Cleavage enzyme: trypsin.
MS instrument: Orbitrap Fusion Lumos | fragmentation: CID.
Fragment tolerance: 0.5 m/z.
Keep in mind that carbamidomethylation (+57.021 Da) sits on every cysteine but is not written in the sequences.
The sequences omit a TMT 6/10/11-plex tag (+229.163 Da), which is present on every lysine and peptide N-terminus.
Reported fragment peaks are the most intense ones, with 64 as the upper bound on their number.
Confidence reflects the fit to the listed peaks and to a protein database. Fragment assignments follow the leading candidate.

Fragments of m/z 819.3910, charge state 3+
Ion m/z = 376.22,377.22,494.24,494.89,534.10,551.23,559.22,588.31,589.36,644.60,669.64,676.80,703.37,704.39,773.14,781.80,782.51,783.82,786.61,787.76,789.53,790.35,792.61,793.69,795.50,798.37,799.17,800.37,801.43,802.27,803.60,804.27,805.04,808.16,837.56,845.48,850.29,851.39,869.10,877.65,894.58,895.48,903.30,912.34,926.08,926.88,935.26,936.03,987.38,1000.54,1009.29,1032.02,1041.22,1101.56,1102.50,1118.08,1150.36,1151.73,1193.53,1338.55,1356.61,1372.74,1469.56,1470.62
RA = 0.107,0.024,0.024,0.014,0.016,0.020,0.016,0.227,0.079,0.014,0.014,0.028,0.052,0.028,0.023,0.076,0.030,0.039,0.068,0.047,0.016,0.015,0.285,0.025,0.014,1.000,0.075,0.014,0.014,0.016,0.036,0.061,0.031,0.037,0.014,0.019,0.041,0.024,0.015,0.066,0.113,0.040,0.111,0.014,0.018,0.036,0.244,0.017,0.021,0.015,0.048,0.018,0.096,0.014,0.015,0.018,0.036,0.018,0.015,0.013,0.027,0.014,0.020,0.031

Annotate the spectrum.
{"y1 +K": 376.22, "y3 +PD": 588.31, "y4 +D": 703.37, "y5 +M[+15.9949]": 850.29, "y6 +H": 987.38, "y6 2+": 494.24, "y9 2+ +SYN": 676.80, "y11 2+ +PN": 781.80, "b1 +F": 377.22, "b6": 894.58, "b11": 1469.56, "b13 2+ +HM[+15.9949]": 877.65, "b14 2+ +D": 935.26, "b16 2+ +PD": 1041.22, "y3 iso1": 589.36, "y4 iso1": 704.39, "y5 iso1": 851.39, "b6 iso1": 895.48}

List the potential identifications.
FTNSNTPNSYNHM[+15.9949]DPDK
Assignment confidence: secure, 99%

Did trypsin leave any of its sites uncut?
Zero.